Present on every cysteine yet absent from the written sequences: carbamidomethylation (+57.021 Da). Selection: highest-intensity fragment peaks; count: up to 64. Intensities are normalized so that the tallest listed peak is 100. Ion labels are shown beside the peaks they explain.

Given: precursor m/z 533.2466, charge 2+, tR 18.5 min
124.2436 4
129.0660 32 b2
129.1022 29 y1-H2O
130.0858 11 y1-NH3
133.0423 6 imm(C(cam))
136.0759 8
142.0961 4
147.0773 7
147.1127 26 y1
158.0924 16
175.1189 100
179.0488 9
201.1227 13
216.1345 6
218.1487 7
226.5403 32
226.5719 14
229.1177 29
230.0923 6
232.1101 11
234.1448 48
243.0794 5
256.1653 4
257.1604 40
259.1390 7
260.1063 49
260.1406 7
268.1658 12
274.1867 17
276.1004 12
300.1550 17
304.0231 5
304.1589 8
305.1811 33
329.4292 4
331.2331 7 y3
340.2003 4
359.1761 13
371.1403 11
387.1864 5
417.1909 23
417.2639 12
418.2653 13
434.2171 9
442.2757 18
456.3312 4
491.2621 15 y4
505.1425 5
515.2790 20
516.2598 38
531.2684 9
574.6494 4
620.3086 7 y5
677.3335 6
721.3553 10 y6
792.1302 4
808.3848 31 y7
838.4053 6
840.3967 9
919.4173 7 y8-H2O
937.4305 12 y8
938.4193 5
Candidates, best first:
1. GAESTECALK	confident, 99%
Calculated mass: 1064.4808 Da; Matched intensity: 20%; Cleavages seen: 7 of 9; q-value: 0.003; Termini: one end was not made by the enzyme

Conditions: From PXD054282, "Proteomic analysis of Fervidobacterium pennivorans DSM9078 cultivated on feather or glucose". This one is from Fervidobacterium pennivorans DSM 9078. The sample: strain: DSM 9078; genome: CP003260. The peptides come from proteins digested with trypsin. Spectrometer: Orbitrap Exploris 480.